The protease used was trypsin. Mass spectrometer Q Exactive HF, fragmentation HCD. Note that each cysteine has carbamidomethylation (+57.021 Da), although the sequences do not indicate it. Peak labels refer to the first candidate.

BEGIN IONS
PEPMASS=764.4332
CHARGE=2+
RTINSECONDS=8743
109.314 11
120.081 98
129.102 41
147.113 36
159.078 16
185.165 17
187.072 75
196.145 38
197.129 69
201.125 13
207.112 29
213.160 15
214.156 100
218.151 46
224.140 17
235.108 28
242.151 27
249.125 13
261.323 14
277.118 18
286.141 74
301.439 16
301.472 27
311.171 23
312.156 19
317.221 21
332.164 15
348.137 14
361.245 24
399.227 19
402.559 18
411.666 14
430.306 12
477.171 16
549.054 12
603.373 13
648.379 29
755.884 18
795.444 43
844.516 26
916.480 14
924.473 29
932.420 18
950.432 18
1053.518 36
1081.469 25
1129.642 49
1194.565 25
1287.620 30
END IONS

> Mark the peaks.
m/z 147.113: y1
m/z 361.245: y3
m/z 603.373: y5
m/z 844.516: y7
m/z 1129.642: y10
m/z 187.072: b2
m/z 286.141: b3
m/z 399.227: b4
m/z 129.102: y1-H2O
m/z 159.078: a2

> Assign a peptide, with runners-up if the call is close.
GEVLGDILQLETLK 99%
Probably mixed in: QLSFEEFSMLVAK, charge 2, m/z 764.89; its peaks: y2 218.151, b2 242.151, y3 317.221, y4 430.306, y6 648.379, y7 795.444